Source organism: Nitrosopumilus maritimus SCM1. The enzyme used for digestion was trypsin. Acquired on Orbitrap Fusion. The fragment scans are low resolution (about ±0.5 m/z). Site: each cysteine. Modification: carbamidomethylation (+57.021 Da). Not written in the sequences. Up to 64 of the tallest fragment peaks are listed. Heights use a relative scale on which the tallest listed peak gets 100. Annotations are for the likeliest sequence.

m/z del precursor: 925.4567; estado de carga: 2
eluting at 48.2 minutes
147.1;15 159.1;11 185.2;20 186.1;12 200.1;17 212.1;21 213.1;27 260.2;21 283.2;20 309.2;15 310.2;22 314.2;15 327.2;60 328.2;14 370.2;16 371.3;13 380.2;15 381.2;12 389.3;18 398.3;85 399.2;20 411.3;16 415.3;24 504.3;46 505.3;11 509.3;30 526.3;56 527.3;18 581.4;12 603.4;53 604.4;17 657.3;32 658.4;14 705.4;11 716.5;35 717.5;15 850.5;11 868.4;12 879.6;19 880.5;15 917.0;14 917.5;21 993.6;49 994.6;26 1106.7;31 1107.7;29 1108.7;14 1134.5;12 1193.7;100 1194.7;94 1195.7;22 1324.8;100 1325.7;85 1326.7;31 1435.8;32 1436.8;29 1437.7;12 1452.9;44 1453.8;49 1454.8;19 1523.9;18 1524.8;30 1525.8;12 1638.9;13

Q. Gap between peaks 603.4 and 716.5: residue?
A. Gap of 113.1 observed, consistent with residue mass 113.1 for leucine or isoleucine (L/I).

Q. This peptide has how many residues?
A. 16 residues.

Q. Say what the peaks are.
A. 147.1 y1 +K, 260.2 y2 +L, 389.3 y3 +E, 504.3 y4 +D, 603.4 y5 +V, 716.5 y6 +I, 879.6 y7 +Y, 993.6 y8 +N, 1106.7 y9 +L, 1193.7 y10 +S, 1324.8 y11 +M, 1452.9 y12 +Q, 1523.9 y13 +A, 213.1 b2 +DP, 327.2 b3 +N, 398.3 b4 +A, 526.3 b5 +Q, 657.3 b6 +M, 1134.5 b10, 1435.8 y12-NH3, 309.2 b3-H2O, 310.2 b3-NH3, 380.2 b4-H2O, 509.3 b5-NH3, 185.2 a2, 370.2 a4, 399.2 b4 isotope, 505.3 y4 isotope, 527.3 b5 isotope, 604.4 y5 isotope, 658.4 b6 isotope, 717.5 y6 isotope, 994.6 y8 isotope, 1194.7 y10 isotope, 1325.7 y11 isotope, 1436.8 y12-NH3 isotope, 1453.8 y12 isotope

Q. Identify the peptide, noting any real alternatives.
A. DPNAQMSLNYIVDELK
Chance of being right: 0.99